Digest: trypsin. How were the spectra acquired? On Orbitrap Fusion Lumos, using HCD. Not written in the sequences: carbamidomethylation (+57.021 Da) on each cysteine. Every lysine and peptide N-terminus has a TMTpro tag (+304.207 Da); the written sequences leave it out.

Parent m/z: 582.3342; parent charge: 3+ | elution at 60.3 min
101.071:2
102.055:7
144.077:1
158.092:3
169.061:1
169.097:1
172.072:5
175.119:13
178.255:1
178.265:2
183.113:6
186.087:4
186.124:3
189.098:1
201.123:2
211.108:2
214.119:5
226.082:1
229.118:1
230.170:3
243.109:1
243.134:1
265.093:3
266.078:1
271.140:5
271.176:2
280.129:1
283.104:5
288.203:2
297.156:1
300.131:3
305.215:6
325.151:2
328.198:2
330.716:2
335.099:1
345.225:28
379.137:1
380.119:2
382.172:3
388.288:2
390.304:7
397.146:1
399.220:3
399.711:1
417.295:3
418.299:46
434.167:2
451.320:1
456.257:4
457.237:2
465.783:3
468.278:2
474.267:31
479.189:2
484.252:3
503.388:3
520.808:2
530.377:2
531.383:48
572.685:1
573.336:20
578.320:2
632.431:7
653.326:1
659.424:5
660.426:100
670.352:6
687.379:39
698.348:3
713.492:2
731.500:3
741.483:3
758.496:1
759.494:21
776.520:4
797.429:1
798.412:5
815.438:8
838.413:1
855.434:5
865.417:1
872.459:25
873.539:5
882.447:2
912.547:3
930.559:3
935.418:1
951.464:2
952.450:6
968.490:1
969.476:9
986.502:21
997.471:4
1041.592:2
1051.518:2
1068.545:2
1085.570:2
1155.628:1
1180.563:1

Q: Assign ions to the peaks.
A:
mz,ion
660.426,b3
531.383,b2
418.299,b1
687.379,y6
474.267,y4
345.225,y3
872.459,y8
759.494,b4
986.502,y9
573.336,y5
175.119,y1
969.476,y9-NH3
815.438,y7
390.304,a1
632.431,a3
102.055,Imm-E
305.215,tag ion
670.352,y6-NH3
214.119,internal VN
172.072,internal NG
798.412,y7-NH3
855.434,y8-NH3
873.539,b5
271.140,internal VNG
456.257,y4-H2O
186.087,internal GQ
158.092,y1-NH3
731.500,a4
300.131,internal NGQ
186.124,internal VN-CO
741.483,b4-H2O
503.388,a2
930.559,b6
399.220,y7-H2O++
912.547,b6-H2O
1068.545,y10-NH3
288.203,y2
457.237,y4-NH3
328.198,y3-NH3
201.123,internal EV-CO
1085.570,y10
101.071,Imm-Q
1041.592,b7-NH3
271.176,y2-NH3
211.108,internal EV-H2O
797.429,y7-H2O
399.711,y7-NH3++
1155.628,b8-NH3
243.109,internal QN
243.134,internal IE
968.490,y9-H2O
144.077,internal NG-CO
229.118,internal EV

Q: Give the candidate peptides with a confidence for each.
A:
1. LIEVNGQNVEGLR - 0.99

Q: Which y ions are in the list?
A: y1, y2, y3, y4, y5, y6, y7, y8, y9 and y10.

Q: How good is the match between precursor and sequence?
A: Calc. m/z 582.3341, error +0.2 ppm.

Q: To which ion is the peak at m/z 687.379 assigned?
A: The peak at m/z 687.379 is assigned to y6, which represents the last 6 residues (NVEGLR), charge 1+.